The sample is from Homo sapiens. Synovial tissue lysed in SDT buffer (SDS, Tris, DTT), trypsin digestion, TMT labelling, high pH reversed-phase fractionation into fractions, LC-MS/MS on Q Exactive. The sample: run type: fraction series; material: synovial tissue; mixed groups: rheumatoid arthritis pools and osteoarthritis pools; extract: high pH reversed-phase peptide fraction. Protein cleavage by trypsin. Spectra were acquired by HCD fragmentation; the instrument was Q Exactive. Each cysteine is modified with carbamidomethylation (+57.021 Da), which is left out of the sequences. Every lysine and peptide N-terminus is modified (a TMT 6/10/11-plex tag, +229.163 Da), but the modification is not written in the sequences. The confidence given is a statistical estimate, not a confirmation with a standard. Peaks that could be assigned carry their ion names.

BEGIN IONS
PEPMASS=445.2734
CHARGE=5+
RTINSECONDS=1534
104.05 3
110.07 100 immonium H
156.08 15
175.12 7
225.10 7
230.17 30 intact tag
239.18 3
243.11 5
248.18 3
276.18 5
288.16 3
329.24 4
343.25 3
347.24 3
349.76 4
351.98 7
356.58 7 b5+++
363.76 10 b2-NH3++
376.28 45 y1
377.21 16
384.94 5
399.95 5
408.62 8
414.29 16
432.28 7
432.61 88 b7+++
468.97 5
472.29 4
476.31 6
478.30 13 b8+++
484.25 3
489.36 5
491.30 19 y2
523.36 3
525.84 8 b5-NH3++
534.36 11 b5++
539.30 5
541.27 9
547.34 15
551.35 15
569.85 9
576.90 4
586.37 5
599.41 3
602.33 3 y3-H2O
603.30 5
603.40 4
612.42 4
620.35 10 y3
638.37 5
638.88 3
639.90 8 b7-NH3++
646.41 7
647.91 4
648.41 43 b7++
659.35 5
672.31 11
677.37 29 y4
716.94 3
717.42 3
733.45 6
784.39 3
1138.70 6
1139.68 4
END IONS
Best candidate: RKPLNIDHLGEDK, high, 98%
PTMs: only the fixed ones; Chemical formula: C90[13C]12H171N24[15N]3O27; Precursor error: +7.0 ppm; Cleavages seen: 7 of 12; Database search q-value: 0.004; Taxon: Homo sapiens; Order taken from the database: R1-N5, I6-D7